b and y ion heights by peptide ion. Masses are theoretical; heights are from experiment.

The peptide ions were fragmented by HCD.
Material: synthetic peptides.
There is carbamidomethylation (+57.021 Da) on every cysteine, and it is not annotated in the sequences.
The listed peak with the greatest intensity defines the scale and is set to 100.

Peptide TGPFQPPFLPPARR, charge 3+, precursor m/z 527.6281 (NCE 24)
159.0764 <5%> b_2
175.1190 <2%> y_1
256.1292 <2%> b_3
298.6850 <6%> y_5^2
403.1976 <2%> b_4
477.2876 <4%> y_8^2
499.3099 <1%> y_4
525.8140 <100%> y_9^2
531.2562 <8%> b_5
589.8433 <20%> y_10^2
596.3627 <3%> y_5
663.3775 <19%> y_11^2
711.9039 <26%> y_12^2
740.4146 <7%> y_13^2

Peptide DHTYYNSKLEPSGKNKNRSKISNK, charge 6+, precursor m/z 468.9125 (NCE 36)
147.1128 <21%> y_1
253.0931 <100%> b_2
261.1557 <8%> y_2
348.1878 <24%> y_3
354.1408 <63%> b_3
396.8984 <5%> y_10^3
439.5967 <8%> y_11^3
458.6039 <29%> y_12^3
461.2718 <5%> y_4
473.7751 <8%> y_8^2
487.6146 <45%> y_13^3
517.2042 <42%> b_4
519.9655 <82%> y_14^3
537.8226 <8%> y_9^2
561.7643 <5%> b_9^2
594.8440 <24%> y_10^2
600.6744 <8%> y_16^3
626.2856 <8%> b_10^2
643.3727 <11%> y_17^3
658.8915 <5%> y_11^2
672.3834 <8%> y_18^3
680.2675 <11%> b_5
687.4022 <11%> y_12^2
730.9182 <18%> y_13^2
779.4446 <24%> y_14^2
794.3104 <5%> b_6
843.9659 <3%> y_15^2
881.3424 <3%> b_7
900.5079 <5%> y_16^2

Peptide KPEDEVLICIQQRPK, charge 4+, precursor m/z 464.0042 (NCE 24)
147.1128 <3%> y_1
226.1550 <4%> b_2
244.1656 <3%> y_2
300.1372 <2%> b_5^2
348.1991 <8%> y_8^3
349.6714 <1%> b_6^2
355.1976 <2%> b_3
385.2376 <4%> y_6^2
385.8937 <8%> y_9^3
400.2667 <3%> y_3
465.2529 <62%> y_7^2
470.2245 <5%> b_4
521.7949 <91%> y_8^2
528.3253 <5%> y_4
578.3370 <100%> y_9^2
599.2672 <64%> b_5
627.8712 <8%> y_10^2
656.3839 <9%> y_5
698.3356 <51%> b_6
769.4679 <9%> y_6
811.4196 <14%> b_7
929.4985 <8%> y_7

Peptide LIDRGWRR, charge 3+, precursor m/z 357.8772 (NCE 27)
175.1190 <64%> y_1
227.1754 <10%> b_2
287.6641 <19%> y_4^2
342.2024 <10%> b_3
365.7146 <52%> y_5^2
423.2281 <57%> y_6^2
449.2563 <21%> b_7^2
479.7701 <100%> y_7^2
574.3209 <5%> y_4
741.4042 <2%> b_6

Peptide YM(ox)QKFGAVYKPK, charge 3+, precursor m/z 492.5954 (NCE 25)
147.1128 <63%> y_1
244.1656 <19%> y_2
268.1656 <4%> y_4^2
311.1060 <23%> b_2
317.6998 <26%> y_5^2
353.2183 <9%> y_6^2
357.6676 <3%> b_5^2
372.2605 <11%> y_3
381.7291 <11%> y_7^2
386.1783 <10%> b_6^2
421.6969 <18%> b_7^2
439.1646 <4%> b_3
455.2633 <15%> y_8^2
519.3107 <13%> y_9^2
535.3239 <86%> y_4
583.3400 <100%> y_10^2
616.8102 <4%> b_10^2
634.3923 <35%> y_5
656.8577 <90%> y_11^2
665.3367 <3%> b_11^2
705.4294 <13%> y_6
714.3279 <5%> b_5
762.4509 <21%> y_7
842.3865 <34%> b_7
909.5193 <4%> y_8
941.4550 <4%> b_8

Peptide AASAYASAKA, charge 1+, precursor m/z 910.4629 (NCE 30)
218.1499 <53%> y_2
230.1135 <28%> b_3
289.1870 <19%> y_3
301.1506 <74%> b_4
376.2191 <100%> y_4
447.2562 <86%> y_5
464.2140 <93%> b_5
535.2511 <51%> b_6
610.3195 <49%> y_6
622.2831 <49%> b_7
681.3566 <19%> y_7
693.3203 <29%> b_8
768.3887 <19%> y_8
839.4258 <18%> y_9

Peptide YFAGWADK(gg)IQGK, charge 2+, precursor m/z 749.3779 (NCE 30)
147.1128 <7%> y_1
204.1343 <37%> y_2
311.1390 <96%> b_2
332.1928 <31%> y_3
382.1761 <23%> b_3
437.2431 <3%> y_7^2
439.1976 <11%> b_4
445.2769 <23%> y_4
530.2827 <12%> y_8^2
558.7935 <14%> y_9^2
594.3120 <30%> y_10^2
625.2769 <8%> b_5
667.8462 <14%> y_11^2
687.4148 <25%> y_5
696.3140 <6%> b_6
802.4418 <47%> y_6
811.3409 <2%> b_7
873.4789 <100%> y_7
1053.4789 <4%> b_8
1059.5582 <31%> y_8
1116.5796 <65%> y_9
1166.5629 <4%> b_9
1187.6167 <76%> y_10
1294.6215 <3%> b_10
1334.6852 <6%> y_11

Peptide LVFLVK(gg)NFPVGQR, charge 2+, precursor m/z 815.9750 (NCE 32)
175.1190 <11%> y_1
213.1598 <43%> b_2
303.1775 <4%> y_2
360.2282 <63%> b_3
473.3122 <24%> b_4
530.2883 <13%> y_8^2
556.3202 <82%> y_5
572.3807 <5%> b_5
579.8226 <15%> y_9^2
636.3646 <7%> y_10^2
703.3886 <35%> y_6
709.8988 <11%> y_11^2
759.4330 <7%> y_12^2
814.5186 <5%> b_6
817.4315 <78%> y_7
928.5615 <1%> b_7
1059.5695 <100%> y_8
1075.6299 <4%> b_8
1158.6378 <66%> y_9
1271.7219 <28%> y_10
1418.7903 <22%> y_11

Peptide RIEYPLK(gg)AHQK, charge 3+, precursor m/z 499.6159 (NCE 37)
147.1128 <8%> y_1
270.1924 <4%> b_2
275.1714 <9%> y_2
330.1792 <1%> b_5^2
399.2350 <67%> b_3
412.2303 <19%> y_3
468.2747 <6%> y_7^2
483.2674 <22%> y_4
562.2984 <100%> b_4
611.8382 <2%> b_9^2
659.3511 <2%> b_5
725.4053 <23%> y_5
772.4352 <17%> b_6
838.4894 <10%> y_6
935.5421 <4%> y_7
1014.5731 <2%> b_7
1085.6102 <2%> b_8

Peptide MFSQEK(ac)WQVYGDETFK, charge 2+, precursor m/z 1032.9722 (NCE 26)
147.1128 <6%> y_1
279.1162 <17%> b_2
294.1812 <8%> y_2
366.1482 <4%> b_3
395.2289 <7%> y_3
494.2068 <5%> b_4
524.2715 <17%> y_4
623.2494 <15%> b_5
639.2985 <5%> y_5
696.3199 <63%> y_6
793.3549 <25%> b_6
859.3832 <91%> y_7
893.9178 <7%> y_14^2
958.4517 <53%> y_8
967.4520 <8%> y_15^2
979.4342 <15%> b_7
1086.5103 <52%> y_9
1107.4928 <7%> b_8
1206.5612 <13%> b_9
1272.5895 <100%> y_10
1442.6951 <30%> y_11
1571.7377 <24%> y_12
1786.8282 <13%> y_14

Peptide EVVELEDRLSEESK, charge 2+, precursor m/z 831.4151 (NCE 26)
147.1128 <26%> y_1
229.1183 <48%> b_2
234.1448 <100%> y_2
328.1867 <18%> b_3
363.1874 <31%> y_3
457.2293 <24%> b_4
492.2300 <15%> y_4
570.3134 <11%> b_5
579.2620 <19%> y_5
603.3041 <16%> y_10^2
650.3250 <2%> b_11^2
667.8253 <23%> y_11^2
692.3461 <9%> y_6
699.3560 <8%> b_6
714.8463 <7%> b_12^2
717.3596 <71%> y_12^2
758.3623 <5%> b_13^2
766.8937 <21%> y_13^2
814.3829 <30%> b_7
848.4472 <59%> y_7
963.4742 <15%> y_8
970.4840 <6%> b_8
1083.5681 <12%> b_9
1092.5167 <24%> y_9
1170.6001 <11%> b_10
1205.6008 <22%> y_10
1299.6427 <26%> b_11
1334.6434 <20%> y_11
1428.6853 <59%> b_12
1433.7118 <10%> y_12
1515.7173 <19%> b_13

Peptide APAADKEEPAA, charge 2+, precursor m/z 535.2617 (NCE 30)
161.0921 <2%> y_2
169.0972 <44%> b_2
240.1343 <17%> b_3
258.1448 <33%> y_3
311.1714 <6%> b_4
387.1874 <3%> y_4
406.6929 <3%> b_8^2
426.1983 <5%> b_5
455.2193 <36%> b_9^2
490.7378 <25%> b_10^2
499.7431 <100%> y_10^2
554.2933 <2%> b_6
683.3359 <3%> b_7
759.3519 <12%> y_7
812.3785 <30%> b_8
830.3890 <22%> y_8
901.4261 <37%> y_9
980.4683 <1%> b_10
998.4789 <3%> y_10

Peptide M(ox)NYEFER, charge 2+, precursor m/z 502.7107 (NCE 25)
175.1190 <20%> y_1
262.0856 <48%> b_2
304.1616 <18%> y_2
372.1716 <2%> y_5^2
425.1489 <20%> b_3
451.2299 <73%> y_3
554.1915 <6%> b_4
580.2725 <83%> y_4
743.3359 <100%> y_5
857.3788 <34%> y_6

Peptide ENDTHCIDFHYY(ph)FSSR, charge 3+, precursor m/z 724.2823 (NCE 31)
175.1190 <22%> y_1
349.1830 <5%> y_3
379.1321 <4%> b_6^2
451.6758 <6%> y_6^2
496.2514 <18%> y_4
520.2053 <58%> y_7^2
593.7395 <76%> y_8^2
651.2530 <13%> y_9^2
707.7950 <14%> y_10^2
739.2811 <43%> y_5
757.2570 <7%> b_6
787.8104 <37%> y_11^2
856.3398 <27%> y_12^2
902.3444 <100%> y_6
906.8636 <13%> y_13^2
964.3771 <6%> y_14^2
985.3680 <21%> b_8
1039.4033 <6%> y_7
1132.4364 <7%> b_9
1186.4717 <5%> y_8